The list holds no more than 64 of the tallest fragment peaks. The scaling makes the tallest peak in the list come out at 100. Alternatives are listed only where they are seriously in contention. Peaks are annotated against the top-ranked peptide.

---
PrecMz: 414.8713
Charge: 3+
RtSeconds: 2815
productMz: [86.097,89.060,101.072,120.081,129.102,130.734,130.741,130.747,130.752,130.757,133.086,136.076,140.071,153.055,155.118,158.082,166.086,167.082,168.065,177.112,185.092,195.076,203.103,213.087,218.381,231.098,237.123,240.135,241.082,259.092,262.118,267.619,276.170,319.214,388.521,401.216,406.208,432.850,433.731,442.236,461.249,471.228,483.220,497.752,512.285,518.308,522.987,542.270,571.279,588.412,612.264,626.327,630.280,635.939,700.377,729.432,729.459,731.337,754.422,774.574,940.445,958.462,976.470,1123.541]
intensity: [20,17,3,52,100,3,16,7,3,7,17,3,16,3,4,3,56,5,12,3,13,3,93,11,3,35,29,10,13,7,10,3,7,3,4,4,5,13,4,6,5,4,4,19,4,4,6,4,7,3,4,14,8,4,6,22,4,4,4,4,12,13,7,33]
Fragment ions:
166.086,y1
237.123,y2
512.285,y4
626.327,y5
754.422,y6
442.236,y7^2
571.279,y9^2
231.098,b2
497.752,y8-H2O^2
1123.541,y9-H2O
213.087,b2-H2O
203.103,a2
241.082,internal EE-H2O
259.092,internal EE
262.118,internal NF
276.170,internal FK
461.249,internal NFKA
518.308,internal KNFK
120.081,Imm-F
Top candidate: TEEEKNFKAF
Match probability: 0.99
Next best: nothing close
Mods: none; Molecular formula: C56H83N13O19; Precursor mass error: -0.6 ppm; Matched intensity: 50%; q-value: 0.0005; Protein's organism: Homo sapiens

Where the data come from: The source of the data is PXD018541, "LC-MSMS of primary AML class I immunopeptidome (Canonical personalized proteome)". organism=Homo sapiens. Conditions of this sample: material: leukemic blasts; clinical group: acute myeloid leukemia; extract: MHC class I peptides. The experiment did not involve protease digestion of the sample. For these measurements the instrument was Q Exactive HF.